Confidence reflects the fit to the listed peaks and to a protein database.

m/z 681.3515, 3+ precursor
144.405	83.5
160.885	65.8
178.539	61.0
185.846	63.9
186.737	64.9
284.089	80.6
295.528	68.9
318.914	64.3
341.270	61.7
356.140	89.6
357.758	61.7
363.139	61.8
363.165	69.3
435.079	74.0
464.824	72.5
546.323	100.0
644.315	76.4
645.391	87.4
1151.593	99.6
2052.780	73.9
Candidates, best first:
1. VDENPLSEQSVAQVLQSAK | 60%
Assigned peaks:
* 546.323 = y5
* 645.391 = y6

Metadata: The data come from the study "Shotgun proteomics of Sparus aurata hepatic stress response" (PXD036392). The sample comes from Sparus aurata. Sample conditions: material: liver; trial: net handling; time: 45 days. For digestion, trypsin was used. Instrument used: Q Exactive.